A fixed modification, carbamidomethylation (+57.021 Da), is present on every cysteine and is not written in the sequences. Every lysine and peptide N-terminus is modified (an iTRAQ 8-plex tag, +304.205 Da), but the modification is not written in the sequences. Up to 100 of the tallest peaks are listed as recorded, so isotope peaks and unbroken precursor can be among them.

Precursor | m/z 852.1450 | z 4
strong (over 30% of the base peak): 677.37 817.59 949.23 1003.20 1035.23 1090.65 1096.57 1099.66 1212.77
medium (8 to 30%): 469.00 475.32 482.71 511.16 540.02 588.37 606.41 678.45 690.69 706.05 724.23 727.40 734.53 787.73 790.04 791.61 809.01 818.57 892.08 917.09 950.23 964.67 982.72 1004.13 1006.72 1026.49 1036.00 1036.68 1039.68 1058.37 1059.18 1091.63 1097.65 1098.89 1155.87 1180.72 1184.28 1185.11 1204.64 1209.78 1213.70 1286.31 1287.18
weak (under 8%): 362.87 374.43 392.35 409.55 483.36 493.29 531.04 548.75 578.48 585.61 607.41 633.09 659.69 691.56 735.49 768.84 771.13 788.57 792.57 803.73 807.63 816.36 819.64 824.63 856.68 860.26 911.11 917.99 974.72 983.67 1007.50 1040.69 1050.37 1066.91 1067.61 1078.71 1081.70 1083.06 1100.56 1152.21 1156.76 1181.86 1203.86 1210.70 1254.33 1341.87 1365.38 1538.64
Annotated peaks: 724.23 y5+ | 787.73 y12++ | 892.08 y14++ +AH | 949.23 y15++ +N | 1006.72 y16++ +D | 1035.23 y17++ +G | 1098.89 y18++ +Q | 1155.87 y19++ +L | 1184.28 y20++ +G | 790.04 y20+++ | 1212.77 y21++ +G | 809.01 y21+++ | 1286.31 y22++ +F | 392.35 b1+ +S | 493.29 b2+ +T | 606.41 b3+ +L | 677.37 b4+ +A | 734.53 b5+ +G | 982.72 b7+ +TF | 1039.68 b8+ +G | 1096.57 b9+ +G | 1209.78 b10+ +L | 1341.87 b23++ | 475.32 b2-H2O+ | 588.37 b3-H2O+ | 817.59 b6-H2O+ | 964.67 b7-H2O+ | 578.48 a3+ | 607.41 b3+ iso1 | 678.45 b4+ iso1 | 735.49 b5+ iso1 | 818.57 b6-H2O+ iso1 | 983.67 b7+ iso1 | 1040.69 b8+ iso1 | 1097.65 b9+ iso1 | 1210.70 b10+ iso1
Likeliest peptide: STLAGTFGGLQGDNAHEM[Oxidation]ENSEDTYERR
Confidence in the match: secure, 99%
Formula: C133[13C]7H217N42[15N]O54S
Error: +0.8 ppm
Intensity explained: 51%
Bond coverage: 16 of 27
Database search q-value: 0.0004
Measured neutral mass: 3404.551 Da

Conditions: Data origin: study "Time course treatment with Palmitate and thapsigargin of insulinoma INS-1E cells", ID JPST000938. Organism of origin: Rattus rattus. Recorded for this sample: material: INS-1E insulinoma cells; strain: INS-1E. The peptides come from proteins digested with trypsin. Precursors were fragmented using CID; instrument: LTQ Orbitrap Velos. The fragment scans are low resolution (about ±0.5 m/z).